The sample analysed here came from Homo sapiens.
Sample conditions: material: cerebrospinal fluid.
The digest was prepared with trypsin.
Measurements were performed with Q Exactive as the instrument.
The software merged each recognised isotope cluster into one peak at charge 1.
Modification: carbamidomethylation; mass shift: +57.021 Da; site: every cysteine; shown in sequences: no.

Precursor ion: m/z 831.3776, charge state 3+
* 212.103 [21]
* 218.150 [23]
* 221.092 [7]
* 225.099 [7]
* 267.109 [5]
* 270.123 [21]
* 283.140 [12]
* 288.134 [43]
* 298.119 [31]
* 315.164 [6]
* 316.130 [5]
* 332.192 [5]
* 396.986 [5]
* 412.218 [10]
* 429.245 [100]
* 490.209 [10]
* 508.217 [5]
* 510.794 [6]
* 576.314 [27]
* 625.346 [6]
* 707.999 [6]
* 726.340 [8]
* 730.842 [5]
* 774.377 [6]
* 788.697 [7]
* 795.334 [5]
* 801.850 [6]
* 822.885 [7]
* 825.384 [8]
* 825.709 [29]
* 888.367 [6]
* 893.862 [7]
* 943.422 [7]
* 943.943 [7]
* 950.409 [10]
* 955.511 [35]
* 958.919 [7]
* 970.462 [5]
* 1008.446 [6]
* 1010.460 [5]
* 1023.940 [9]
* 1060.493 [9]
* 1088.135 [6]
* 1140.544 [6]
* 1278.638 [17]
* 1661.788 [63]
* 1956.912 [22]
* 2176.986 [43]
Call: EWGYASHNGPDHWHELFPNAK
P(correct): 99%
Mods: none
Elemental formula: C115H150N32O32
Monoisotopic mass: 2491.1094 Da
Error: +0.6 ppm
Share of listed intensity explained: 82%
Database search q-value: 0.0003
Protein's organism: Homo sapiens
Residues the ladder does not order: E1-W2, A5-H7, G9-D11, H12-W13, H14-L16, A20-K21
Peak annotations: 218.150 y2, 332.192 y3, 429.245 y4, 576.314 y5, 955.511 y8, 1278.638 y10, 774.377 y13++, 1661.788 y14, 1956.912 y17, 1060.493 y18++, 2176.986 y19, 726.340 y19+++, 316.130 b2, 958.919 b16++, 315.164 y3-NH3, 412.218 y4-NH3, 822.885 y14-NH3++, 298.119 b2-H2O, 893.862 b15-NH3++, 950.409 b16-NH3++, 1023.940 b17-NH3++, 288.134 a2, 825.384 prec-H2O+++, 825.709 prec-NH3+++, 212.103 internal PN, 221.092 internal GY, 225.099 internal SH, 267.109 internal HE, 283.140 internal PNA